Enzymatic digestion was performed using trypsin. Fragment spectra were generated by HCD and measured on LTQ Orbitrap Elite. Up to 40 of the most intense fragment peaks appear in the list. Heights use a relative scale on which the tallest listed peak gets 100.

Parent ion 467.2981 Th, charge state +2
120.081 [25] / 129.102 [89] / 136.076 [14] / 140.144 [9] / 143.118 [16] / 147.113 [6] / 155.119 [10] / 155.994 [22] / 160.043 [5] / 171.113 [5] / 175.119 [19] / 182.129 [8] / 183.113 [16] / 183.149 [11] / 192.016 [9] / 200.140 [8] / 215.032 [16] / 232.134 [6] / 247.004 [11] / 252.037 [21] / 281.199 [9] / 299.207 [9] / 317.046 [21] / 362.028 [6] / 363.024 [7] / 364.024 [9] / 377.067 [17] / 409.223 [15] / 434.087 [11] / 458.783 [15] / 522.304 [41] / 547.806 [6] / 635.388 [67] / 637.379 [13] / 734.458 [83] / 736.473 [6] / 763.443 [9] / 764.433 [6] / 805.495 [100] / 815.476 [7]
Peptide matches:
1) KAVLLSFR 99%
Elemental formula: C44H76N12O10
Error: +1.0 ppm
Matched intensity: 56%
Bonds covered: 6 of 7
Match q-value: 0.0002
Neutral mass: 932.582 Da
Interpreted peaks:
175.119	y1 +R
409.223	y3 +SF
522.304	y4 +L
635.388	y5 +L
734.458	y6 +V
805.495	y7 +A
200.140	b2 +KA
299.207	b3 +V
182.129	b2-H2O
183.113	b2-NH3
281.199	b3-H2O
458.783	p-NH3++
143.118	int(AV-CO)
171.113	int(AV)
120.081	imm. F